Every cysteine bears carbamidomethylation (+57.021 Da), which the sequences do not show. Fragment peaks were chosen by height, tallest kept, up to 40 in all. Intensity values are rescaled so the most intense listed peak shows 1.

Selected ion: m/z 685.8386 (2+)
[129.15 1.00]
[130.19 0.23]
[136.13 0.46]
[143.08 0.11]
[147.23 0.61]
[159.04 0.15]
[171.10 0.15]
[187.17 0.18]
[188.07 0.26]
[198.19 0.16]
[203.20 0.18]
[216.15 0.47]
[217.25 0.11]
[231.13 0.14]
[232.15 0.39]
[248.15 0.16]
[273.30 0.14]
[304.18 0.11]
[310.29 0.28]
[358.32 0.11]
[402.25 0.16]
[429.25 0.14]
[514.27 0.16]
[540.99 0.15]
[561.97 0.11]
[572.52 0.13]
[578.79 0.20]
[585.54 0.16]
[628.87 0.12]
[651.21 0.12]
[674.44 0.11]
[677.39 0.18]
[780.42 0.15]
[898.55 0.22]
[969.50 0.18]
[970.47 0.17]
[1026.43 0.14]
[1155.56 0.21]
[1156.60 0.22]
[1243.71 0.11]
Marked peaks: y_1-H2O = 129.15, immonium Y = 136.13, y_1 = 147.23, a_2 = 188.07, b_2-H2O = 198.19, b_2 = 216.15, b_3 = 273.30, y_2 = 310.29, b_4 = 402.25, b_9++ = 429.25, y_4 = 514.27, y_10-H2O++ = 540.99, y_5 = 585.54, y_12++ = 628.87, y_8 = 898.55, y_9 = 969.50, y_11 = 1155.56
Likeliest peptide: NTGEAGKQAGFYK 0.99
Modified residues: none | Formula: C60H91N17O20 | Calculated monoisotopic mass: 1369.6626 Da | Share of listed intensity explained: 57% | Bond coverage: 9 of 12 | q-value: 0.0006 | Protein: Dienelactone hydrolase (BB050_02933, A0AAC9D3I4) | Measured neutral mass: 1369.663 Da | Order taken from the database: G6-Q8, G10-F11

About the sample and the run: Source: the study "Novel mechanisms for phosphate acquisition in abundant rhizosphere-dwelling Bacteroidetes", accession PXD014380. The sample was taken from Flavobacterium sp. 316. Experimental condition: strain: DSM2064 (UW101); treatment: phosphate deplete; dose: 50 µM KH2PO4; medium: Minimal A medium with glucose. Enzyme: trypsin. Instrument of acquisition: Orbitrap Fusion ETD. Expect fragment mass errors of up to 0.5 m/z.